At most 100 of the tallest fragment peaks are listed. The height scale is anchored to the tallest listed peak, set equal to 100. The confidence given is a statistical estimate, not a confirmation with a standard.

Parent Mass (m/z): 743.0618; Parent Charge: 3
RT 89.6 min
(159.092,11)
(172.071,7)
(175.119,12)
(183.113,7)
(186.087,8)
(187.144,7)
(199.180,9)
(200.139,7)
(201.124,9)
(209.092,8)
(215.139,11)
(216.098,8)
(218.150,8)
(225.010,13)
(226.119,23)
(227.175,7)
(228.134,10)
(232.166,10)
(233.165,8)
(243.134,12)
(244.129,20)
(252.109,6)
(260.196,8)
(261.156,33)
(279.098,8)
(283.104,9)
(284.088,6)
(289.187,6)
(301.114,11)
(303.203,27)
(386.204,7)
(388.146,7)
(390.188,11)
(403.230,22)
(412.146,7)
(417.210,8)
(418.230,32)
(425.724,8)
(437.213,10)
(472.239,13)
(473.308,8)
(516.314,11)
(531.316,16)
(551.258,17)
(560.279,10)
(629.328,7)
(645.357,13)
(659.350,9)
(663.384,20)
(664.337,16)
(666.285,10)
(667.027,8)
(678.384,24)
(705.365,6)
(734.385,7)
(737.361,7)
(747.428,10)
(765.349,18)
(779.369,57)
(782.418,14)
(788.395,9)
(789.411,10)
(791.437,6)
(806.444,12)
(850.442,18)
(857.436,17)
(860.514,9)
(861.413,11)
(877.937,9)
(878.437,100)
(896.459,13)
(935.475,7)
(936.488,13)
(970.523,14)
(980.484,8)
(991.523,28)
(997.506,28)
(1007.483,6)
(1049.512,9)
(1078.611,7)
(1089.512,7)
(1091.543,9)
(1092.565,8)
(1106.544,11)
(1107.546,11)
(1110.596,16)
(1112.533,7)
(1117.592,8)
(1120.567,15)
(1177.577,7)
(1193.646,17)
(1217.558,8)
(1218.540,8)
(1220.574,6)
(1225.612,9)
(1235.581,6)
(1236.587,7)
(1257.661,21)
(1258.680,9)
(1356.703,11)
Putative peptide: LDKDSQGLIFLTNHGDLVNK [0.99]
Modifications: none; Molecular formula: C98H159N27O32; Precursor mass error: -0.4 ppm; Intensity explained: 24%; Backbone bonds with an ion: 12 of 19; Measured neutral mass: 2226.164 Da; Residues the ladder does not order: K3-D4, S5-L8, G15-D16, L17-V18, N19-K20
Fragment matches:
261.16: y2+
997.51: y9+
991.52: y18-NH3++
1257.66: y11+
244.13: y2-NH3+
857.44: b8+
1110.60: y10+
970.52: b9+
782.42: y7+
472.24: b4+
896.46: y8+
645.36: y6+
877.94: b16++
201.12: a2+
1117.59: b10+
667.03: y18+++
980.48: y9-NH3+
473.31: y4+
386.20: internal SQGL
629.33: y11++
388.15: internal DSQG
705.37: y19+++

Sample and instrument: Enzyme: trypsin. Precursors were fragmented using HCD; instrument: Q Exactive HF.